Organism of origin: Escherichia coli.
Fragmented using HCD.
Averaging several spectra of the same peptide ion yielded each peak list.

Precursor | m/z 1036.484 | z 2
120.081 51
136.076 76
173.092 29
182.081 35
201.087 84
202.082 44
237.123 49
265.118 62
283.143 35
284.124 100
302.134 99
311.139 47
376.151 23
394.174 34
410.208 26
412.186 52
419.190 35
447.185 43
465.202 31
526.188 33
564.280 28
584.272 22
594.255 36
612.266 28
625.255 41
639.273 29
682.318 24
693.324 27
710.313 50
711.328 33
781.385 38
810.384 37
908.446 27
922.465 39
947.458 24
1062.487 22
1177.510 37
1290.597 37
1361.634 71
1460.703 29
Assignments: 182.081 = y1, 947.458 = y9, 1062.487 = y10, 1177.510 = y11, 1290.597 = y12, 1361.634 = y13, 1460.703 = y14, 201.087 = b2, 302.134 = b3, 465.202 = b4, 612.266 = b5, 284.124 = b3-H2O, 447.185 = b4-H2O, 594.255 = b5-H2O, 693.324 = b6-H2O, 173.092 = a2, 584.272 = a5, 202.082 = internal-NS, 237.123 = internal-TY-CO, 265.118 = internal-TY, 283.143 = internal-YF-CO, 311.139 = internal-YF, 394.174 = internal-TYF-H2O, 410.208 = internal-YFV, 412.186 = internal-TYF, 120.081 = immonium F, 136.076 = immonium Y
Peptide candidates:
1) AETYFVALDDTGHVINSGY	confident, 99%
PTMs: none
Explained intensity: 74%
Species: Escherichia coli
Order not fixed by the main ion series: A1-E2, T11-G18